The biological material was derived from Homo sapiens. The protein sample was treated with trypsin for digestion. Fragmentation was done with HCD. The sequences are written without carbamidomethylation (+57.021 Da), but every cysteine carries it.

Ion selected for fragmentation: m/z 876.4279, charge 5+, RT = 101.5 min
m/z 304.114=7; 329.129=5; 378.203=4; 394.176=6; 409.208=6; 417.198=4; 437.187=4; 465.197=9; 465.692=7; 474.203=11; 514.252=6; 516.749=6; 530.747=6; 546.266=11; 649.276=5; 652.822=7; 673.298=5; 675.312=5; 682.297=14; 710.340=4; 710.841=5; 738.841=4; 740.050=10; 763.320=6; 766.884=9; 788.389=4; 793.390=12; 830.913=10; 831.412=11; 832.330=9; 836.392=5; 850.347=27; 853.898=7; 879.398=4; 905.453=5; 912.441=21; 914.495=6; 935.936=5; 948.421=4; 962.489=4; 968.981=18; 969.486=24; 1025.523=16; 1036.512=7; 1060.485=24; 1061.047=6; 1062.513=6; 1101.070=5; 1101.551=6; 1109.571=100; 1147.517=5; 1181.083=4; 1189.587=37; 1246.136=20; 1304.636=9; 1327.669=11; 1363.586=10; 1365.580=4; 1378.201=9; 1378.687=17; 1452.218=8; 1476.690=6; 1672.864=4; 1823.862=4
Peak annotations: internal-STD (304.11); internal-CPA (329.13); internal-TYL (378.20); y3 (409.21); internal-ISTD (417.20); internal-YLC (437.19); b9-H2O(2+) (465.20); b9-NH3(2+) (465.69); b9(2+) (474.20); internal-PISTD (514.25); b10(2+) (530.75); y4 (546.27); b6 (649.28); y10(2+) (652.82); b13-H2O(2+) (673.30); y5 (675.31); b13(2+) (682.30); y11(2+) (710.34); y11(2+) isotope (710.84); b14(2+) (738.84); y18(3+) (740.05); b7 (763.32); y12(2+) (766.88); y6 (788.39); y19(3+) (793.39); y13(2+) (830.91); y13(2+) isotope (831.41); b8-H2O (832.33); b8 (850.35); b16-H2O(2+) (853.90); y14(2+) (912.44); b17-NH3(2+) (935.94); y7 (948.42); y15(2+) (968.98); y15(2+) isotope (969.49); y16(2+) (1025.52); b10 (1060.49); y17(2+) (1061.05); y18-NH3(2+) (1101.07); y18(2+) (1109.57); b11 (1147.52); y19-NH3(2+) (1181.08); y19(2+) (1189.59); y20(2+) (1246.14); y10 (1304.64); y21(2+) (1327.67); b13 (1363.59); y22(2+) (1378.20); b14 (1476.69); y14 (1823.86)
Ranking:
1. YYGHGANSPISTDLFTYLCPALLYQIDSRLCIEHFDK	almost certain
Modifications: only the fixed ones | Formula: C199H293N49O59S2 | Theoretical neutral mass: 4377.0875 Da | Share of listed intensity explained: 87% | Backbone bonds with an ion: 26 of 36 | Measured neutral mass: 4377.103 Da | Order taken from the database: Y1-A6, T12-D13, S28-L30, F35-K37